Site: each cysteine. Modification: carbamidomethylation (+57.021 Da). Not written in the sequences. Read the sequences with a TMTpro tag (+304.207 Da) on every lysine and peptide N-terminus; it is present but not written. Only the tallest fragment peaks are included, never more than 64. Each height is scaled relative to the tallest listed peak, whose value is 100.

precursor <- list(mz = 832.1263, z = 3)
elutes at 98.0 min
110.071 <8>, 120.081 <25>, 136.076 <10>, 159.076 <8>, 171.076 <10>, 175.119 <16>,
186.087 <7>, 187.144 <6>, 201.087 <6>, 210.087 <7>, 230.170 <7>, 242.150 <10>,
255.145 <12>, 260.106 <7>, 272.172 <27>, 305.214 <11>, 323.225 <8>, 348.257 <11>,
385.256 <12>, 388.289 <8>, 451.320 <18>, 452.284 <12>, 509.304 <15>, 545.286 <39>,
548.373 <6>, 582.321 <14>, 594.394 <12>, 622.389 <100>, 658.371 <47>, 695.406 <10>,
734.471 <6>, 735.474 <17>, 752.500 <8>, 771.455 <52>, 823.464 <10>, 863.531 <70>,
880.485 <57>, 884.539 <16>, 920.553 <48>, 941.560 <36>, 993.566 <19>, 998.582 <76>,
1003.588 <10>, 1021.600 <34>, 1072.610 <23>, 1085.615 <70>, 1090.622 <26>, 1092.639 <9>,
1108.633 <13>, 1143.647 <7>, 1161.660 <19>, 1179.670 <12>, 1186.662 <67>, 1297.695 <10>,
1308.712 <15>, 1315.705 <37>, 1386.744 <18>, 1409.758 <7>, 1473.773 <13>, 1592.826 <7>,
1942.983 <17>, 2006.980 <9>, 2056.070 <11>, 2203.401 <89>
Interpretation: FGLLQGTSAETSGGLLICLPR - 99%
Formula: C104[13C]7H185N27[15N]2O33S
Calculated mass: 2493.3586 Da
Intensity explained: 72%
Cleavages seen: 20 of 20
Organism: Rattus norvegicus
Annotated peaks: 120.081 [immonium F], 159.076 [internal GT], 175.119 [y1], 186.087 [internal QG], 201.087 [internal AE], 242.150 [internal LQ], 255.145 [y2-NH3], 272.172 [y2], 305.214 [whole tag], 385.256 [y3], 452.284 [b1], 509.304 [b2], 545.286 [y4], 594.394 [a3], 622.389 [b3], 658.371 [y5], 735.474 [b4], 771.455 [y6], 863.531 [b5], 884.539 [y7], 920.553 [b6], 941.560 [y8], 998.582 [y9], 1003.588 [b7-H2O], 1021.600 [b7], 1085.615 [y10], 1090.622 [b8-H2O], 1108.633 [b8], 1161.660 [b9-H2O], 1179.670 [b9], 1186.662 [y11], 1297.695 [y12-H2O], 1308.712 [b10], 1315.705 [y12], 1386.744 [y13], 1409.758 [b11], 1473.773 [y14], 1592.826 [b14-H2O]

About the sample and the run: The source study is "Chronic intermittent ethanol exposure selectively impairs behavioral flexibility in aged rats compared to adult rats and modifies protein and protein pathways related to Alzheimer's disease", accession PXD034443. Sample organism: Rattus norvegicus. Experimental condition: material: hippocampus; time: aged (70 weeks old at start); tmt mix: ethanol gavage and water gavage rats; fraction: 18. Digestion was done with trypsin. These spectra were measured on Q Exactive HF.